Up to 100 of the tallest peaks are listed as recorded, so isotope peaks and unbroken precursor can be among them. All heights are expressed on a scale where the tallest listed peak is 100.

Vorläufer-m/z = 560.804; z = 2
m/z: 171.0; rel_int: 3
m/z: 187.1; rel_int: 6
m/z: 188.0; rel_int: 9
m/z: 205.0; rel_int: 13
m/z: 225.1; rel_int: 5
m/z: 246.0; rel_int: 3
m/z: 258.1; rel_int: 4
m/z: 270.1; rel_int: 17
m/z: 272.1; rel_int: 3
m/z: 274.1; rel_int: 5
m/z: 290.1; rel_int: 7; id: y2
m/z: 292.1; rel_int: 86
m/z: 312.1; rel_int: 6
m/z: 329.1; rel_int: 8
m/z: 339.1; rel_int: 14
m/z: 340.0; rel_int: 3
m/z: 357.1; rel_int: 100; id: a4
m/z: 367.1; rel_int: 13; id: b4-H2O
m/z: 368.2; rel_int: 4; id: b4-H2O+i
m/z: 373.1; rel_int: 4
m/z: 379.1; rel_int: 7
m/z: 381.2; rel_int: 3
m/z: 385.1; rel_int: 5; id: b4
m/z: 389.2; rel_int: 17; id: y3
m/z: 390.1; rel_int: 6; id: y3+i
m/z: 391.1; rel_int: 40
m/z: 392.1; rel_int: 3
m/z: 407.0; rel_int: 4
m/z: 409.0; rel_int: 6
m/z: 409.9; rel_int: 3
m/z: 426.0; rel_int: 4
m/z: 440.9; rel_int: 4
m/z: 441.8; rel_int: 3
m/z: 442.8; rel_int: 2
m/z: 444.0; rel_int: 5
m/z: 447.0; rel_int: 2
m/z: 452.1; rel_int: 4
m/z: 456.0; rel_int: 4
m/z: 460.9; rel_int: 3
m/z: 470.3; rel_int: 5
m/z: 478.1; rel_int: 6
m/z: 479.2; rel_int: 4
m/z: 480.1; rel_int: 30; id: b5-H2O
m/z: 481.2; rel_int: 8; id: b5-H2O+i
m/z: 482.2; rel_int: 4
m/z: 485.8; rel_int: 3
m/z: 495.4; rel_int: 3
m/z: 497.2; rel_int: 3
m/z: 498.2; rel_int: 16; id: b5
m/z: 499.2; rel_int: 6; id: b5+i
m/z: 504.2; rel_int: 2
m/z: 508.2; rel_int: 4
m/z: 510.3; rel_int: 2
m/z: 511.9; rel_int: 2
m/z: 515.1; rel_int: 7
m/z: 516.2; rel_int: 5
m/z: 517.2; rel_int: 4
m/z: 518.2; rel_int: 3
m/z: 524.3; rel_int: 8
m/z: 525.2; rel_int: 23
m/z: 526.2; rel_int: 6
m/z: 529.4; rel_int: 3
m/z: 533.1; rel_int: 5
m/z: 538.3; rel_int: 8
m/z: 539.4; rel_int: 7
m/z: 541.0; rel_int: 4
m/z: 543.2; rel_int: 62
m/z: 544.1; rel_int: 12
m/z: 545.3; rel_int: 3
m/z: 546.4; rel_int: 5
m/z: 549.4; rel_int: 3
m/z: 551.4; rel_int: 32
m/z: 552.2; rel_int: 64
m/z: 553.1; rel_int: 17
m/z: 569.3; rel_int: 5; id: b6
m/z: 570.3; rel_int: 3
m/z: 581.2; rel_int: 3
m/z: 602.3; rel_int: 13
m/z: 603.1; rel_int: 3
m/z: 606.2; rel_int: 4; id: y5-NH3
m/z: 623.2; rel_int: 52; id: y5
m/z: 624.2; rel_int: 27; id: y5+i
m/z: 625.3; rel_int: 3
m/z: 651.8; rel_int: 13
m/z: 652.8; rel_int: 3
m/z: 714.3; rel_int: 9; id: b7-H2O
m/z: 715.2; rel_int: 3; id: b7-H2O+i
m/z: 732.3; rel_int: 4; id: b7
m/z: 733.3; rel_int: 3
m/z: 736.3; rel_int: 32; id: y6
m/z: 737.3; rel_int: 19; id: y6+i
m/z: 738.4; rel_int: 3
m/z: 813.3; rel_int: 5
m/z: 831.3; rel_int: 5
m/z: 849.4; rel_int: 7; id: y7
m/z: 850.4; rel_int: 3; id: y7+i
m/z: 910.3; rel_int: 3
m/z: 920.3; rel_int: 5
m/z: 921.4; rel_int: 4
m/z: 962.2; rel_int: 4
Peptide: EAALLAYVDR (confident, 99%)
Calculated monoisotopic mass: 1119.5924 Da
Intensity explained: 36%
Backbone bonds with an ion: 6 of 9
From protein: ATP synthase subunit alpha (atpA, P0ABB2)
Precursor neutral mass: 1119.593 Da
Peptide ends: one end was not made by the enzyme
Residues the ladder does not order: E1-A3, D9-R10

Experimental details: The biological source of the sample is Escherichia coli. Sample details: method: C18 nanoLC, Orbitrap Fusion Lumos, positive mode, DDA CID. Proteolysis: trypsin. MS/MS fragmentation: CID. Low-resolution MS/MS; allow 0.5 m/z on fragment masses.